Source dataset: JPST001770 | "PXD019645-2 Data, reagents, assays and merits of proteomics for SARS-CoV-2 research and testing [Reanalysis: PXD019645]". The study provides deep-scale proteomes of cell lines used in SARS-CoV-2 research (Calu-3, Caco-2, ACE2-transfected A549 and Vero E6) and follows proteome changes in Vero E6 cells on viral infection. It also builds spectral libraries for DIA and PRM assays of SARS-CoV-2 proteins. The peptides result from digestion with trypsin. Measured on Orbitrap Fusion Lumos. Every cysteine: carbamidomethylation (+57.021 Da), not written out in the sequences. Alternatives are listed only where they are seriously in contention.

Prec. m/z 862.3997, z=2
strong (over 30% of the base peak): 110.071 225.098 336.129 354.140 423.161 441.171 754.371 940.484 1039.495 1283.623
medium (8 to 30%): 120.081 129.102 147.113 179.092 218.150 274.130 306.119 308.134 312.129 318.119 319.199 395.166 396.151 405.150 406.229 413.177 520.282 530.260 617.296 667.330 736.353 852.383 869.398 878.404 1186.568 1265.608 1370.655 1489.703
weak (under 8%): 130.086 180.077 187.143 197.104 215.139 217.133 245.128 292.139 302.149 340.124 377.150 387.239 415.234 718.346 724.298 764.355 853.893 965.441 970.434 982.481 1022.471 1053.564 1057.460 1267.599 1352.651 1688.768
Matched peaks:
147.113	y(1) +K
218.150	y(2) +A
319.199	y(3) +T
406.229	y(4) +S
754.371	y(7) +SFN
869.398	y(8) +D
982.481	y(9) +L
1039.495	y(10) +G
1186.568	y(11) +F
1283.623	y(12) +P
1370.655	y(13) +S
354.140	b(3) +ESH
441.171	b(4) +S
1057.460	b(10)
129.102	y(1)-H2O
130.086	y(1)-NH3
1022.471	y(10)-NH3
1265.608	y(12)-H2O
1352.651	y(13)-H2O
1489.703	y(14)-H2O
336.129	b(3)-H2O
423.161	b(4)-H2O
724.298	b(7)-H2O
413.177	a(4)
853.893	p-NH3++
197.104	internal-SH-CO
217.133	internal-PF-CO
225.098	internal-SH
245.128	internal-PF
302.149	internal-PFG
312.129	internal-SHS
415.234	internal-PFGL
530.260	internal-PFGLD
617.296	internal-PFGLDS
110.071	immonium H
120.081	immonium F
What it could be:
1. ESHSPFGLDSFNSTAK | 0.99
Modified residues: none
Calculated monoisotopic mass: 1722.7849 Da
Error: -0.0 ppm
Intensity explained: 74%